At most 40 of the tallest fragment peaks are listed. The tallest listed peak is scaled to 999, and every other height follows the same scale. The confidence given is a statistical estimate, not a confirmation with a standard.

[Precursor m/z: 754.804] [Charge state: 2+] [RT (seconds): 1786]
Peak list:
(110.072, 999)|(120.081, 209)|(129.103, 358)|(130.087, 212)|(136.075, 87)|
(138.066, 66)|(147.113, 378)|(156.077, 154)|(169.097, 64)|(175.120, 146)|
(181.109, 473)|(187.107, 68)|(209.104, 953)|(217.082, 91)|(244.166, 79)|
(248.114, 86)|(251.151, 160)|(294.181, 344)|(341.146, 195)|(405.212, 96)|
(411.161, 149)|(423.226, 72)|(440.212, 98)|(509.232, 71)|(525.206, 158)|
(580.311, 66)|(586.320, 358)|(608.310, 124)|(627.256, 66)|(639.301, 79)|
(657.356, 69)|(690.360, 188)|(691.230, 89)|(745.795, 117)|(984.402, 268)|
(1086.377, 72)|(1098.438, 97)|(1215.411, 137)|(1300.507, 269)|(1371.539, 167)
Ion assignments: -
First choice: unknown
Measured neutral mass: 1507.593 Da

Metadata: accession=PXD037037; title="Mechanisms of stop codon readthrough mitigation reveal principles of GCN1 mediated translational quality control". The study's record names Caenorhabditis elegans and Homo sapiens. Digestion protease: trypsin. The measurements used Q Exactive HF as the mass spectrometer and HCD for fragmentation.